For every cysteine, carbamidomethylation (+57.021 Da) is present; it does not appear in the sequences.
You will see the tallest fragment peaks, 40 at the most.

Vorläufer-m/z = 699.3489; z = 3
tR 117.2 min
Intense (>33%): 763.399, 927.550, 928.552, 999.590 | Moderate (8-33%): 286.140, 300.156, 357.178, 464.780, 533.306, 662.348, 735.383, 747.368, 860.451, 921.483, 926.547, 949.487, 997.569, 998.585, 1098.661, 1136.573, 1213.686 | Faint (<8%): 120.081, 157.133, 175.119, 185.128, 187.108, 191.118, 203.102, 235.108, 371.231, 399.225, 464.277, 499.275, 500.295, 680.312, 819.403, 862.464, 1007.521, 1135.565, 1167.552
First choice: AFSVQM[+15.9949]PALGESVTEGTVTR, 0.90
Mods: oxidation on M6; Formula: C89H146N24O32S; Mass error: -0.3 ppm; Backbone bonds with an ion: 8 of 19; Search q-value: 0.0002; From protein: Dihydrolipoyllysine-residue acetyltransferase component of pyruvate dehydrogenase complex (dlaT, P9WIS7); Residues the ladder does not order: A1-M6, P7-L9, G10-E11, G16-T19
Annotation: 120.081: imm. F | 175.119: y1 | 191.118: a2 | 533.306: y5 | 662.348: y6 | 680.312: b6 | 763.399: y7 | 862.464: y8 | 949.487: y9 | 1135.565: y11
Another precursor seems to contribute: TECFLSDQEIR (2+, m/z 699.32): 747.368: y6 | 860.451: y7 | 1007.521: y8 | 1167.552: y9

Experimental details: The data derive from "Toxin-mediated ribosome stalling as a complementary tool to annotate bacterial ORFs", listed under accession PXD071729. Taxonomy: Mycobacterium tuberculosis H37Rv. Proteolysis: trypsin. Analysis was carried out on Orbitrap Eclipse.